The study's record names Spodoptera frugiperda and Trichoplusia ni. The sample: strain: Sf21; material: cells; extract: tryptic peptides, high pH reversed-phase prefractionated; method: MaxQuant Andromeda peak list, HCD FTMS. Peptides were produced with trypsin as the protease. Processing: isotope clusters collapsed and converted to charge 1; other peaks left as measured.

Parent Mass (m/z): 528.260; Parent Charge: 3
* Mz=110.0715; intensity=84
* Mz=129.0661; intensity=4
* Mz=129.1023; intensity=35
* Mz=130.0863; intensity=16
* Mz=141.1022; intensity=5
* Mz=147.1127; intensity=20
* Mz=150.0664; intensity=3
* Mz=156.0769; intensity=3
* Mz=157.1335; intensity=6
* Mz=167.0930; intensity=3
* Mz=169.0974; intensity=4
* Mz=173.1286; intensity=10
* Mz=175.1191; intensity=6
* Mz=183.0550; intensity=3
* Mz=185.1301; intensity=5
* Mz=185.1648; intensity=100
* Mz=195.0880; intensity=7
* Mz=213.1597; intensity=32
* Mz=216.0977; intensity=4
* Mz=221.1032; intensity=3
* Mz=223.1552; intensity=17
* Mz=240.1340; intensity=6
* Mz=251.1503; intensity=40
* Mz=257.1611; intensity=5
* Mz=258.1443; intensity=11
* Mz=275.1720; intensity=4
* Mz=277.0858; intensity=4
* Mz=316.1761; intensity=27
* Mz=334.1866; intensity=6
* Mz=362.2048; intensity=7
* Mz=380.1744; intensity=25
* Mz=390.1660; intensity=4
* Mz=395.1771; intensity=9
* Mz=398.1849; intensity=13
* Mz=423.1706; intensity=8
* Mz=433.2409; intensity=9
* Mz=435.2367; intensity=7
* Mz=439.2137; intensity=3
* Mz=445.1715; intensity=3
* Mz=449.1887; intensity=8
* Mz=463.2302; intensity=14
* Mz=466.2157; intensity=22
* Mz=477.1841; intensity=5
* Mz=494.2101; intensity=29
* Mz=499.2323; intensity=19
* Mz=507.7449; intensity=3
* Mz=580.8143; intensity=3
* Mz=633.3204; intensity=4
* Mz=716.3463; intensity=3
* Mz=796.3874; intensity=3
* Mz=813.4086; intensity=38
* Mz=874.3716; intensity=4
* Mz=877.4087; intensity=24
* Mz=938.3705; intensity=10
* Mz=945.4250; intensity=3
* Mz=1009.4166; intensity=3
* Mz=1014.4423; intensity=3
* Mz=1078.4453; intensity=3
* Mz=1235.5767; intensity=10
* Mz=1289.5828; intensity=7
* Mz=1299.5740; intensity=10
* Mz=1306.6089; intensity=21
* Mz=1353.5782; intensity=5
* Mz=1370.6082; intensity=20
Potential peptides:
* VLSGGNGHPMAEASQK (high, 90%)
Modified residues: none; Calculated monoisotopic mass: 1581.7569 Da
Peak labels: 110.0715 = imm H, 129.1023 = y1-H2O, 130.0863 = y1-NH3, 147.1127 = y1, 185.1648 = a2, 213.1597 = b2, 257.1611 = y2-H2O, 258.1443 = y2-NH3, 275.1720 = y2, 362.2048 = y3, 433.2409 = y4, 633.3204 = y6, 1353.5782 = y14-NH3, 1370.6082 = y14